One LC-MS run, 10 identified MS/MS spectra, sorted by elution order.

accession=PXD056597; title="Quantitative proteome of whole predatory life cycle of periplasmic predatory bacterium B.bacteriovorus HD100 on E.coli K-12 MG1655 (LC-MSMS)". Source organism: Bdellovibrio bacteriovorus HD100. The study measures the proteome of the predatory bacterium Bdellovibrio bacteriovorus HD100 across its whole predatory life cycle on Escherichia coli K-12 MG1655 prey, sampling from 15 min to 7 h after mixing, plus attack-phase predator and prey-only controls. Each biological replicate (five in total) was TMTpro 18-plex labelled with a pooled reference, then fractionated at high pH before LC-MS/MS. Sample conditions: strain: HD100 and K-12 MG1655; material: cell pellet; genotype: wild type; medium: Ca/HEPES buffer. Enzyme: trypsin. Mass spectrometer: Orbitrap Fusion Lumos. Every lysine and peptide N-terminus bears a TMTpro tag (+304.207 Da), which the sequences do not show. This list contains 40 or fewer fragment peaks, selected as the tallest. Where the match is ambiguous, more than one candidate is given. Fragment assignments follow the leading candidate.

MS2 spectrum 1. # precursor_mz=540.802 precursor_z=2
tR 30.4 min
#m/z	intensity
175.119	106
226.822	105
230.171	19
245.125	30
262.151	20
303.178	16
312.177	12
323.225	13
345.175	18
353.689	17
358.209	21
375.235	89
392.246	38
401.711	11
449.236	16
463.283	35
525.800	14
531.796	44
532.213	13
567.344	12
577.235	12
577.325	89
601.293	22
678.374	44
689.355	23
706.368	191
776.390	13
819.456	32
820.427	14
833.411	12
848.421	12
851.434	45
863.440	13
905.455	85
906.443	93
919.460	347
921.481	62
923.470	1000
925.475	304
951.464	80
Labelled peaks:
y1 +R 175.119
y2 +S 262.151
y3 +L 375.235
y6 +ANE 689.355
b1 +S 392.246
b2 +A 463.283
b3 +N 577.325
b4 +E 706.368
b5 +L 819.456
y2-NH3 245.125
y3-NH3 358.209
y5-NH3 601.293
a4 678.374
prec-H2O++ 531.796
Best hit: SANELSR (99%)
Theoretical neutral mass: 1079.5896 Da
Measured neutral mass: 1079.589 Da

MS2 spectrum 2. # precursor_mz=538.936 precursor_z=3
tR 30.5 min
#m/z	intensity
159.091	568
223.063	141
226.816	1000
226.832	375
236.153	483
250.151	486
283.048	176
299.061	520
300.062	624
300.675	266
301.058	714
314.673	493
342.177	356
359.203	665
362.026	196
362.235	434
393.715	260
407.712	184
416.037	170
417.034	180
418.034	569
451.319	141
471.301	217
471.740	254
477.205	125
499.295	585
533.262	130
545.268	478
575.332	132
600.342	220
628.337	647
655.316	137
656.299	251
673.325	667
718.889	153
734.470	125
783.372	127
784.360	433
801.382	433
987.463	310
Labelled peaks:
y3 +PSR 359.203
y5 +GE 545.268
y6 +Q 673.325
y7 +Q 801.382
y8 +W 987.463
b1 +G 362.235
b2 +H 499.295
b2++ 250.151
b3 +E 628.337
b3++ 314.673
b4++ +W 407.712
b5++ +Q 471.740
y3-NH3 342.177
y6-H2O 655.316
y6-NH3 656.299
y7-H2O 783.372
y7-NH3 784.360
a2 471.301
a3 600.342
prec-NH3+++ 533.262
imm(W) 159.091
Best hit: GHEWQQGEPSR (99%)
Theoretical neutral mass: 1613.7871 Da
Measured neutral mass: 1613.786 Da

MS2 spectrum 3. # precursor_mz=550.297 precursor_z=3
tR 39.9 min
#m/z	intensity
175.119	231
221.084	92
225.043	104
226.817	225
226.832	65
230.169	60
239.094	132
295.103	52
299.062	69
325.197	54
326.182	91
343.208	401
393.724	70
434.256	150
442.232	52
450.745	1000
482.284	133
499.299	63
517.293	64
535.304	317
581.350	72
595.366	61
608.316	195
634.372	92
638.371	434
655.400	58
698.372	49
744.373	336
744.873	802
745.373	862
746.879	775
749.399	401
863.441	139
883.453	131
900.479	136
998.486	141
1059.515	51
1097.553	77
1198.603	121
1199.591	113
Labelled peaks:
y1 +R 175.119
y3 +PA 343.208
y6 +GVR 655.400
y7++ +M 393.724
y8 +N 900.479
y8++ 450.745
y11++ +TVD 608.316
b1 +E 434.256
b2 +T 535.304
b3 +V 634.372
b4 +D 749.399
b5 +N 863.441
y3-H2O 325.197
y3-NH3 326.182
y4-NH3 482.284
y5-NH3 581.350
y6-NH3 638.371
y8-NH3 883.453
y8-NH3++ 442.232
y9-NH3 998.486
y10-NH3 1097.553
y11-NH3 1198.603
b2-H2O 517.293
Best hit: ETVDNMGVRPAR (99%)
Theoretical neutral mass: 1647.8687 Da
Measured neutral mass: 1647.869 Da

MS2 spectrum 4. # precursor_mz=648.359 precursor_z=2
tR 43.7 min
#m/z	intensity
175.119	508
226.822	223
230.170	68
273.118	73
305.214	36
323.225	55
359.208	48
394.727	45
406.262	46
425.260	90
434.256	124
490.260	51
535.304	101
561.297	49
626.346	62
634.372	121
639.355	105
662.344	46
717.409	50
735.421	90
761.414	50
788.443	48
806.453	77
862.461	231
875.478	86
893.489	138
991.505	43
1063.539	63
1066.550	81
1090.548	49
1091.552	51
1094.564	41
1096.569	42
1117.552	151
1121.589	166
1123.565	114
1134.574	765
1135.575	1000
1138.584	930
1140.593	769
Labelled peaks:
y1 +R 175.119
y4 +SID 490.260
y5 +A 561.297
y6 +T 662.344
y7 +V 761.414
y8 +T 862.461
b1 +E 434.256
b2 +T 535.304
b3 +V 634.372
b4 +T 735.421
b5 +A 806.453
b6 +S 893.489
b8 +ID 1121.589
y2-NH3 273.118
b4-H2O 717.409
b5-H2O 788.443
b6-H2O 875.478
a1 406.262
prec-H2O++ 639.355
tag ion 305.214
Best hit: ETVTASIDR (99%)
Theoretical neutral mass: 1294.7053 Da
Measured neutral mass: 1294.703 Da

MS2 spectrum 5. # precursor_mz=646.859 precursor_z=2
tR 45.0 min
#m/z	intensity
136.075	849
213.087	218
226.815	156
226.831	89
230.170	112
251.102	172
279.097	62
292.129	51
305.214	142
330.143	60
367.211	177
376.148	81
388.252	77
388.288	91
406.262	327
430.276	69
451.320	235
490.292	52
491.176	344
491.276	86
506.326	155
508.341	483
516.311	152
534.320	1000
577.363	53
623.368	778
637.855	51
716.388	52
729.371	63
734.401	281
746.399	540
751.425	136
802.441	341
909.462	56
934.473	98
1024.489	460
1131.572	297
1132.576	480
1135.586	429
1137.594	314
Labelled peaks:
y4 430.276
y8 802.441
b2 +AD 491.276
b5 +GVS 734.401
b7 +EA 934.473
b5-H2O 716.388
prec-H2O++ 637.855
tag ion 305.214
Best hit: ADGVSEAIAR (90%)
Theoretical neutral mass: 1291.7057 Da
Measured neutral mass: 1291.703 Da
Likely also present: TQPDYDYQDGK (3+, m/z 646.66): y1 451.320, y2 508.341, b2 534.320, y3 623.368, b4 746.399, y4 751.425, b5 909.462, b6 1024.489

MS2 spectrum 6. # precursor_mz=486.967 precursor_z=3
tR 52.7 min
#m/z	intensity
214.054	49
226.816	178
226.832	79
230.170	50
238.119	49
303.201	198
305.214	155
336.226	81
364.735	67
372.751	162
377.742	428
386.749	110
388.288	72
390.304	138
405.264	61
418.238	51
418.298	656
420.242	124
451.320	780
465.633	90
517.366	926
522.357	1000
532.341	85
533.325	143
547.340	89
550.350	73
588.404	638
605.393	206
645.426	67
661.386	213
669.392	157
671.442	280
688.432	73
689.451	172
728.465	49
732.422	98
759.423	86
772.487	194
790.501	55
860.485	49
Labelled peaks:
y1 +K 451.320
y2 +A 522.357
y3 +M(ox) 669.392
b1 +L 418.298
b2 +V 517.366
b3 +A 588.404
b4 +T 689.451
b5 +T 790.501
y3-CH4SO 605.393
b4-H2O 671.442
b5-H2O 772.487
a1 390.304
prec-CH4SO+++ 465.633
tag ion 305.214
Best hit: LVATTM(ox)AK (99%)
Theoretical neutral mass: 1457.8773 Da
Measured neutral mass: 1457.879 Da

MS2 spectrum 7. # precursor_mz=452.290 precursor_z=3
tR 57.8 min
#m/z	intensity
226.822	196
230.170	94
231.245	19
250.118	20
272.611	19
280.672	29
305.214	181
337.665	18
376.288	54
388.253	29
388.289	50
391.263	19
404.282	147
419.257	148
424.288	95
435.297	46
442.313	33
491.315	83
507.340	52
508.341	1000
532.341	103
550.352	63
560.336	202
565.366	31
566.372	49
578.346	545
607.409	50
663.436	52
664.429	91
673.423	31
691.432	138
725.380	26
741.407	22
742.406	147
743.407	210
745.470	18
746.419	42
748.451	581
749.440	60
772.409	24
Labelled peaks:
y2 +GK 508.341
y3 +V 607.409
y4 +G 664.429
b1 +V 404.282
b2 +S 491.315
b3 +S 578.346
b4 +L 691.432
b5 +G 748.451
b3-H2O 560.336
b4-H2O 673.423
a1 376.288
a3 550.352
a4 663.436
tag ion 305.214
Best hit: VSSLGVGK (99%)
Theoretical neutral mass: 1353.8477 Da
Measured neutral mass: 1353.848 Da

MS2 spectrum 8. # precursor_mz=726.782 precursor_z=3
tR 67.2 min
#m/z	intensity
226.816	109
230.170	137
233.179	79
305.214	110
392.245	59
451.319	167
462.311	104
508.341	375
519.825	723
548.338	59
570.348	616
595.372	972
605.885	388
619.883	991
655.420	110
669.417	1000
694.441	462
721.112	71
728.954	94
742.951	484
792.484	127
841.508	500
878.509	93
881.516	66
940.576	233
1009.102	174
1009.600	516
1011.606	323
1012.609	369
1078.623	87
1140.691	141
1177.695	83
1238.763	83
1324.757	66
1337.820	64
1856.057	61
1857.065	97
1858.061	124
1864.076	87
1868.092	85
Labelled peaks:
y1 +K 451.319
y2 +G 508.341
y3 +S 595.372
y4 +V 694.441
y5 +F 841.508
y6 +V 940.576
y8 +TV 1140.691
b1 +S 392.245
b3++ +KV 462.311
b4++ +D 519.825
b5++ +T 570.348
b6 +V 1238.763
b6++ 619.883
b7 +V 1337.820
b7++ 669.417
b8++ +F 742.951
b9++ +V 792.484
prec-NH3+++ 721.112
tag ion 305.214
Best hit: SKVDTVVFVSGK (99%)
Theoretical neutral mass: 2177.3241 Da
Measured neutral mass: 2177.324 Da

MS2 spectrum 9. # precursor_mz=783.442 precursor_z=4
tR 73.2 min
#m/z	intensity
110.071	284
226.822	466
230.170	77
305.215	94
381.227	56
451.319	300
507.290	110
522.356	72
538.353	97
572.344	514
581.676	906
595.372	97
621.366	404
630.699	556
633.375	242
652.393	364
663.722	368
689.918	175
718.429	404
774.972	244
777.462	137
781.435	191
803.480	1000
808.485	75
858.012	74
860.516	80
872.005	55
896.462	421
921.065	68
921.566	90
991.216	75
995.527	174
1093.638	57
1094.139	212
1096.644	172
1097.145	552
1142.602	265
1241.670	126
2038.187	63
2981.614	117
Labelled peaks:
y1 +K 451.319
y2 +S 538.353
y3 +G 595.372
y4 +G 652.393
y5 +E 781.435
y6 +D 896.462
y7 +V 995.527
y8 +F 1142.602
y9 +V 1241.670
b7++ 633.375
b8++ +I 689.918
b9++ +G 718.429
b10++ +L 774.972
b11++ +G 803.480
b12++ +H 872.005
b12+++ 581.676
b13+++ +F 630.699
b14+++ +V 663.722
imm(H) 110.071
tag ion 305.215
Best hit: KNTQGAGIGLGHFVFVDEGGSK (99%)
Theoretical neutral mass: 3129.7393 Da
Measured neutral mass: 3129.739 Da

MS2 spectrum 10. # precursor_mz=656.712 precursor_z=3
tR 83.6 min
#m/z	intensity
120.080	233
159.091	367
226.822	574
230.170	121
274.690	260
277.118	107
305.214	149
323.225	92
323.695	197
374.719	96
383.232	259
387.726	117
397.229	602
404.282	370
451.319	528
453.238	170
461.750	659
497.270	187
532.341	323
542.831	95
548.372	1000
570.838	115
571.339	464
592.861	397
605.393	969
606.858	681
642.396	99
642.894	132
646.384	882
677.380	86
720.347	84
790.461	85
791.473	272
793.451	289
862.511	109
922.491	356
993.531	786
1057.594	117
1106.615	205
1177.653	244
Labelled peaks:
y1 +K 451.319
y2 +P 548.372
y2++ 274.690
y3 +G 605.393
y4 +W 791.473
y5 +A 862.511
b1 +V 404.282
b2 +Q 532.341
b3 +N 646.384
b4 +F 793.451
b5 +E 922.491
b6 +A 993.531
b7 +L 1106.615
b8 +A 1177.653
y4-NH3++ 387.726
FE internal 277.118
imm(F) 120.080
imm(W) 159.091
tag ion 305.214
Best hit: VQNFEALAWGPK (99%)
Theoretical neutral mass: 1967.1126 Da
Measured neutral mass: 1967.114 Da